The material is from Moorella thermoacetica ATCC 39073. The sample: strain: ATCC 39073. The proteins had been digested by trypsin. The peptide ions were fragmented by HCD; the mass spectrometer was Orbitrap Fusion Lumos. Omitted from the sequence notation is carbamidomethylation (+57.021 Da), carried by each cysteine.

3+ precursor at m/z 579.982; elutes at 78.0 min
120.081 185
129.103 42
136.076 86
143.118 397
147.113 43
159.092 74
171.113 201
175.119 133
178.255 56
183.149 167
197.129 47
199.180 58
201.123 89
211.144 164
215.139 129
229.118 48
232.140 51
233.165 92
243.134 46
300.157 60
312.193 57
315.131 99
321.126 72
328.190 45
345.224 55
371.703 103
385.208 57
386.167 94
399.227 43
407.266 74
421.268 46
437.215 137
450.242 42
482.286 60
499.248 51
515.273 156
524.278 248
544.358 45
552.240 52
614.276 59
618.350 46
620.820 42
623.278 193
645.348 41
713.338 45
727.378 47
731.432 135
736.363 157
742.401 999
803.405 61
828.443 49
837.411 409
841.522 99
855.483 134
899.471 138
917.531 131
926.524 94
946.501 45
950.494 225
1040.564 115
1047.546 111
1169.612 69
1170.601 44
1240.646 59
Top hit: AVVDIAENAIPYHLGR
How sure: very high
Lower-ranked matches: -
PTMs: none; Intensity explained: 41%; Cleavages seen: 13 of 15; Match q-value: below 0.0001; Source protein: SLH domain-containing protein (Moth_2341, Q2RG12); Stretches of unproven order: A1-V2, V3-D4
Peak assignments: 175.119 is y1 +R | 232.140 is y2 +G | 345.224 is y3 +L | 482.286 is y4 +H | 645.348 is y5 +Y | 742.401 is y6 +P | 371.703 is y6^2 | 855.483 is y7 +I | 926.524 is y8 +A | 1040.564 is y9 +N | 1169.612 is y10 +E | 1240.646 is y11 +A | 620.820 is y11^2 | 171.113 is b2 +AV | 385.208 is b4 +VD | 143.118 is a2 | 300.157 is int. DIA | 315.131 is int. AEN | 386.167 is int. AENA | 399.227 is int. VDIA | 136.076 is imm. Y
Likely co-fragmented peptide: IPLTIADFDR (2+), giving 211.144 is b2 | 437.215 is y3 | 552.240 is y4 | 623.278 is y5 | 736.363 is y6 | 837.411 is y7 | 950.494 is y8 | 1047.546 is y9